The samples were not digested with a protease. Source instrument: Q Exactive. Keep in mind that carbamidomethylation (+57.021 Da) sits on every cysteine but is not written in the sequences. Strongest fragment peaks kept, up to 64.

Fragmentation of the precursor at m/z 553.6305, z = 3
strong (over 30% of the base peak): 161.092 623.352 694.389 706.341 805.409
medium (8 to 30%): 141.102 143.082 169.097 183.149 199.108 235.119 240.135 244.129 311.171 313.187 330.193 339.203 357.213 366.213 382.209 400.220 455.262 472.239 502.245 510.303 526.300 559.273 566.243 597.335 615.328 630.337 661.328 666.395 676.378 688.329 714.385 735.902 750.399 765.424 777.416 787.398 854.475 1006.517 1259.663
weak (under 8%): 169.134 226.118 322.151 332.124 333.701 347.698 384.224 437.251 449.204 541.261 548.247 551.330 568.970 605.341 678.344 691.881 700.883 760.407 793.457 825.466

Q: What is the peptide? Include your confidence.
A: KDIDSFVPSKAAPAAAA
Probability: 99%
Not ruled out: nothing close

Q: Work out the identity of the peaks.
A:
m/z 161.09: y_2
m/z 400.22: y_5
m/z 854.48: y_10
m/z 244.13: b_2
m/z 357.21: b_3
m/z 472.24: b_4
m/z 559.27: b_5
m/z 706.34: b_6
m/z 805.41: b_7
m/z 1259.66: b_12
m/z 630.34: b_12++
m/z 714.39: b_14++
m/z 143.08: y_2-H2O
m/z 226.12: b_2-H2O
m/z 339.20: b_3-H2O
m/z 541.26: b_5-H2O
m/z 688.33: b_6-H2O
m/z 787.40: b_7-H2O
m/z 678.34: a_6
m/z 777.42: a_7
m/z 240.14: int AAP
m/z 311.17: int AAPA
m/z 313.19: int PSK
m/z 384.22: int PSKA
m/z 449.20: int DSFV
m/z 455.26: int PSKAA

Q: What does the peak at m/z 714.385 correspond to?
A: The peak at m/z 714.385 comes from b_14++, that is, the first 14 residues (KDIDSFVPSKAAPA), charge 2+.

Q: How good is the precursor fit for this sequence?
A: Error +1.3 ppm vs. calculated m/z 553.6298.

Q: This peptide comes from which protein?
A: Dihydrolipoyllysine-residue acetyltransferase component of pyruvate dehydrogenase complex, mitochondrial (Dlat, Q8BMF4, Mus musculus), residues 382 to 398.

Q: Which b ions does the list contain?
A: b2, b3, b4, b5, b6, b7, b12 and b14.